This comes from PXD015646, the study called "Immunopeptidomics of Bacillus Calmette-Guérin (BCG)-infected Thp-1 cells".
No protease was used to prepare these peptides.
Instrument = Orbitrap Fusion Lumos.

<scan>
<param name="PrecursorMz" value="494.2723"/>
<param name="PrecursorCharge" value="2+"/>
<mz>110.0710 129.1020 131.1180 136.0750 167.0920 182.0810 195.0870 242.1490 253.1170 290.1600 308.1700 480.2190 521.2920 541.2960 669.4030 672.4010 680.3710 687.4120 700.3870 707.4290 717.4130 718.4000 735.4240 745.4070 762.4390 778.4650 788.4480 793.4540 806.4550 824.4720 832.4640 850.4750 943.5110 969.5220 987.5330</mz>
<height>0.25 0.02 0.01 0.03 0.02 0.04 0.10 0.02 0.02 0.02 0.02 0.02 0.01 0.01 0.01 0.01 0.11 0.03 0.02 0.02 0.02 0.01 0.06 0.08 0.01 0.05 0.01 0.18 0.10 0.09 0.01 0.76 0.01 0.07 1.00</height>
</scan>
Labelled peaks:
| m/z | ion |
|---|---|
| 182.0810 | y(1) +Y |
| 253.1170 | y(2) +A |
| 680.3710 | y(6) |
| 793.4540 | y(7) +I |
| 850.4750 | y(8) +G |
| 195.0870 | b(2) +HG |
| 308.1700 | b(3) +I |
| 521.2920 | b(5) +GR |
| 735.4240 | b(7) +LT |
| 806.4550 | b(8) +A |
| 832.4640 | y(8)-H2O |
| 290.1600 | b(3)-H2O |
| 717.4130 | b(7)-H2O |
| 718.4000 | b(7)-NH3 |
| 788.4480 | b(8)-H2O |
| 167.0920 | a(2) |
| 707.4290 | a(7) |
| 778.4650 | a(8) |
| 987.5330 | precursor |
| 110.0710 | immonium H |
| 136.0750 | immonium Y |
Interpretation: HGIGRLTAY
Posterior probability: 0.99
Modifications: none | Calculated monoisotopic mass: 986.5298 Da | Share of listed intensity explained: 87% | Backbone bonds with an ion: 6 of 8 | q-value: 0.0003 | Residues whose order the peaks leave open: G4-R5, L6-T7